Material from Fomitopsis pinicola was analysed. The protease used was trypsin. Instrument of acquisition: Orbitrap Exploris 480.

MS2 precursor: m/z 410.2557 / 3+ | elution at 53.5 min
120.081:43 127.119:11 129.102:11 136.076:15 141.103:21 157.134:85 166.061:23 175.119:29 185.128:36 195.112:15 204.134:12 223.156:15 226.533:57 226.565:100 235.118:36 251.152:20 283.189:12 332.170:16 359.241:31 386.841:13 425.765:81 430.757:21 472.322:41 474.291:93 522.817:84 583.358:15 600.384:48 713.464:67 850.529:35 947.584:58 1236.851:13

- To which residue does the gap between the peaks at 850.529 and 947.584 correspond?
  The separation is 97.055, consistent with proline (P) at residue mass 97.053.

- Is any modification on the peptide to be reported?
  No, none.

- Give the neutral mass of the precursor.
  The neutral mass is 1227.745 Da, from (m/z − 1.00728) × 3.

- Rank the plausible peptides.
  LAPPHLQIALR
Probability correct: 0.99

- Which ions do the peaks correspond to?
  - a2+, 157.134
- y1+, 175.119
- b2+, 185.128
- internal-PP, 195.112
- internal-PH, 235.118
- internal-PPH, 332.170
- y3+, 359.241
- y7++, 425.765
- y4+, 472.322
- y8++, 474.291
- y9++, 522.817
- y5-NH3+, 583.358
- y5+, 600.384
- y6+, 713.464
- y7+, 850.529
- y8+, 947.584

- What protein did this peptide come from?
  Coatomer subunit alpha (FOMPIDRAFT_102011, S8DVA8, Fomitopsis schrenkii), residues 1087 to 1097.

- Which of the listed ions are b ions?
  b2.

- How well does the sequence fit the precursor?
  Error +0.1 ppm vs. calculated m/z 410.2557.

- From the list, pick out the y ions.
  y1, y3, y4, y5, y6, y7, y8 and y9.